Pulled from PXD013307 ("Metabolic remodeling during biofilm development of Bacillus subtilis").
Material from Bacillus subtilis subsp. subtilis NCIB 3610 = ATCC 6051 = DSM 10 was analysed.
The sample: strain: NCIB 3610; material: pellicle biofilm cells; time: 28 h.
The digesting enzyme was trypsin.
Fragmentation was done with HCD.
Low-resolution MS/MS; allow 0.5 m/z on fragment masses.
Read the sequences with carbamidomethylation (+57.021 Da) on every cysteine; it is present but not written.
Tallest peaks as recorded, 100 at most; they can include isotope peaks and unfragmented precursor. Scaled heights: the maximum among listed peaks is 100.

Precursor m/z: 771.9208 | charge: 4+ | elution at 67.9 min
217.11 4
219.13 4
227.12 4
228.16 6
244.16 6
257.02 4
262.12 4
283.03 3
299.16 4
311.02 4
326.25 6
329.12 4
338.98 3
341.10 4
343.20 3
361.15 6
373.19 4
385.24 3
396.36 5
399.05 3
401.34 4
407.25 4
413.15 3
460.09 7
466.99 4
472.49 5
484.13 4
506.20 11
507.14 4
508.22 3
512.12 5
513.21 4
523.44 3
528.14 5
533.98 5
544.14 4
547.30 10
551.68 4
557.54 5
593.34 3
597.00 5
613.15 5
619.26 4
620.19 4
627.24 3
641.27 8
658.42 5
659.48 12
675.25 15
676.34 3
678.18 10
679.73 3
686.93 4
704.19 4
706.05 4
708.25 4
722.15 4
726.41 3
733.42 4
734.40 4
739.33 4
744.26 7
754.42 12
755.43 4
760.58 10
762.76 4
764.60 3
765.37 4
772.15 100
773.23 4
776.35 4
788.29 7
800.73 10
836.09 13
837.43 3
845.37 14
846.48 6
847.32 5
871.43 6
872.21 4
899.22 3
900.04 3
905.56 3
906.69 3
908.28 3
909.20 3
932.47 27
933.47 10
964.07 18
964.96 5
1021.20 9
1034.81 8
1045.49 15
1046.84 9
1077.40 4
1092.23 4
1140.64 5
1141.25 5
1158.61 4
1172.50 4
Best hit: GKGGHAGIPNNSIDPIAAAGQIISGLQSVVSR, 99%
Molecular formula: C132H222N42O43 | Monoisotopic mass: 3083.6476 Da | Precursor mass error: +2.1 ppm | Matched intensity: 28% | Bond coverage: 15 of 31 | Protein's organism: Bacillus subtilis | Measured neutral mass: 3083.654 Da | Order not fixed by the main ion series: G1-H5, A6-I8, P9-A17, A19-G20, S31-R32
Peaks accounted for:
ion	m/z
y9	932.47
b21 2+	964.07
y10	1045.49
y6	675.25
y8	845.37
b18 2+	836.09
y9 13C	933.47
b8	678.18
y5	547.30
b17 2+	800.73
y7	788.29
y4	460.09
y3	361.15
y8 13C	846.48
y2	262.12
y11	1158.61
b5 2+	219.13
b20 2+	900.04
y6 13C	676.34